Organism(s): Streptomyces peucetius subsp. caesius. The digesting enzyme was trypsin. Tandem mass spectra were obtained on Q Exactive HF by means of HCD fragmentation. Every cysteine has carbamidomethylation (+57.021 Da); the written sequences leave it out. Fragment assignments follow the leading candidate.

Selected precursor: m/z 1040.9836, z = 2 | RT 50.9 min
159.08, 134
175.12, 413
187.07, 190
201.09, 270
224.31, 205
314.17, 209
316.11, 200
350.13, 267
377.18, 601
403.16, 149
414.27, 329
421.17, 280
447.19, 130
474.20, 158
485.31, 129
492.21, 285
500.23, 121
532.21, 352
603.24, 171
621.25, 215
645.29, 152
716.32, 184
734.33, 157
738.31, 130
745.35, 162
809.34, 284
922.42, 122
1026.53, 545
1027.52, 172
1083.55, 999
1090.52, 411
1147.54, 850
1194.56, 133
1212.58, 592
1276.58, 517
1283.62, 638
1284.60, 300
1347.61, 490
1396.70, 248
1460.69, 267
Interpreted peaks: 175.12 = y1; 377.18 = y3; 738.31 = y6; 809.34 = y7; 922.42 = y8; 1090.52 = y10; 1147.54 = y11; 1276.58 = y12; 1347.61 = y13; 1460.69 = y14; 159.08 = b2; 421.17 = b4; 492.21 = b5; 621.25 = b6; 734.33 = b7; 745.35 = y7-CH4SO; 1083.55 = y11-CH4SO; 1212.58 = y12-CH4SO; 1283.62 = y13-CH4SO; 1396.70 = y14-CH4SO; 403.16 = b4-H2O; 474.20 = b5-H2O; 603.24 = b6-H2O; 716.32 = b7-H2O; 187.07 = int DA; 201.09 = int AE; 314.17 = int AEL; 316.11 = int DAE; 350.13 = int SFD
Proposed peptides:
  ASFDAELAEGPALAM(ox)VDSDR (firm)
Mods: oxidation on M15; Formula: C87H137N23O34S; Theoretical neutral mass: 2079.9419 Da; Neutral mass: 2079.953 Da